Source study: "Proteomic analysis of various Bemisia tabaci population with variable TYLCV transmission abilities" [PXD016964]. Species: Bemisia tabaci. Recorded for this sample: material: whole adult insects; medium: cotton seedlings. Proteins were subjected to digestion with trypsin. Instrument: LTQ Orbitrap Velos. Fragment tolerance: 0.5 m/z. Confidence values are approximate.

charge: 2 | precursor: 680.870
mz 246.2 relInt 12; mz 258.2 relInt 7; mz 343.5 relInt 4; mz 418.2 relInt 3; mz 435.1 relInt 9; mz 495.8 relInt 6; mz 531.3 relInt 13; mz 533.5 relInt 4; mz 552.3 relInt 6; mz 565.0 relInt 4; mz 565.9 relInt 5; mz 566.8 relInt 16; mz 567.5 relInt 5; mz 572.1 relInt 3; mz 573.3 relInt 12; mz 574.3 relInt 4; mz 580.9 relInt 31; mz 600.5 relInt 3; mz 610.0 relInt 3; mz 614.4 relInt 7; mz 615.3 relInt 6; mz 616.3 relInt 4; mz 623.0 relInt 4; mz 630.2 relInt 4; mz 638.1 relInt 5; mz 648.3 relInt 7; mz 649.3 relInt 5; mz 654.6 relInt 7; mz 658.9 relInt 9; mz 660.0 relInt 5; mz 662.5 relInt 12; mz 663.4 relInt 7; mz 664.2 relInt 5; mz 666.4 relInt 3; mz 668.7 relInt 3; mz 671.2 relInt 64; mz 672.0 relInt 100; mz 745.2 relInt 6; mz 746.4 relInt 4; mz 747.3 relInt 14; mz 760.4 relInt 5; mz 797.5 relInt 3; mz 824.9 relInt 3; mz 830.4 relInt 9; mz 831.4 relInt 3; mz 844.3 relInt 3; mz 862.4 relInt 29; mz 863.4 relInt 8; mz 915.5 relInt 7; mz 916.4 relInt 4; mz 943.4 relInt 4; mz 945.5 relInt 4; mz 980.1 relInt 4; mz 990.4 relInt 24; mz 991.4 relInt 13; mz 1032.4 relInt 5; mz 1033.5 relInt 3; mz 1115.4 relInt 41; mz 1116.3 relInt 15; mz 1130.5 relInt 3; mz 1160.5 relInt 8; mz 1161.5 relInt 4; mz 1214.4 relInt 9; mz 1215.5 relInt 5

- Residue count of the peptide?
  The peptide has 13 residues.

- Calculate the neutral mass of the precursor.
  Multiplying (m/z − 1.00728) by 2 gives a neutral mass of 1359.725 Da.

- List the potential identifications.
    SLGIKDSELGDVK - high

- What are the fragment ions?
  246.2 y2 | 258.2 b3 | 418.2 y4 | 495.8 y9++ | 531.3 y5 | 552.3 y10++ | 580.9 y11++ | 614.4 b6 | 672.0 parent-H2O++ | 747.3 y7 | 830.4 b8 | 831.4 b8 iso1 | 844.3 y8-H2O | 862.4 y8 | 863.4 y8 iso1 | 915.5 a9 | 943.4 b9 | 990.4 y9 | 991.4 y9 iso1 | 1115.4 b11 | 1116.3 b11 iso1 | 1160.5 y11 | 1161.5 y11 iso1 | 1214.4 b12 | 1215.5 b12 iso1

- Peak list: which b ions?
  b3, b6, b8, b9, b11 and b12.